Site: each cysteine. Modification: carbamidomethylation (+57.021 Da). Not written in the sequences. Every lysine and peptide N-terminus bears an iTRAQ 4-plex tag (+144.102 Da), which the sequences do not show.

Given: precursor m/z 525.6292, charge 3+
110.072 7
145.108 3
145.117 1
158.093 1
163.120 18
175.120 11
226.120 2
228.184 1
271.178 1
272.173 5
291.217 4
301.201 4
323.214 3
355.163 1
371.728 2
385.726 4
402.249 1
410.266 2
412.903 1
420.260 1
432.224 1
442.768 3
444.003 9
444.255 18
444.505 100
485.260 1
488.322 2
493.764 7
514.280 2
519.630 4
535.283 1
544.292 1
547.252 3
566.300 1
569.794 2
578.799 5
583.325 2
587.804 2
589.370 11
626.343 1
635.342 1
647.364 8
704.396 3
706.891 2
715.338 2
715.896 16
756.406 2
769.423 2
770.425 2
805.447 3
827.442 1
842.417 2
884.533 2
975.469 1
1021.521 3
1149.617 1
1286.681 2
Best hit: HKSETDTSLIR (secure)
Mods: only the fixed ones; Molecular formula: C61[13C]6H115N19[15N]2O22; Monoisotopic mass: 1573.8668 Da; Share of listed intensity explained: 25%; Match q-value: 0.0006; Observed mass: 1573.866 Da; Order not fixed by the main ion series: S3-E4
What each peak is: {"y1": 175.12, "y5": 589.37, "y10++": 647.36, "imm H": 110.07, "b6++": 493.76, "b8-H2O++": 578.80, "b4++": 385.73, "parent-H2O+++": 519.63, "y7": 805.45, "y9": 1021.52, "y6": 704.40, "b8++": 587.80, "y4": 488.32, "y1-NH3": 158.09, "b7-H2O++": 535.28, "y2-NH3": 271.18, "b9-H2O++": 635.34, "b7++": 544.29}

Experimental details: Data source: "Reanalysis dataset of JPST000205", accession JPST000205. The sample analysed here came from Homo sapiens. Recorded for this sample: strain: HCT116; material: cells; health: colorectal cancer; itraq mix: metastatic clone (116, 117) vs non-metastatic parent clone (114, 115). Proteins were proteolysed with trypsin. The peptides were measured on LTQ Orbitrap Velos.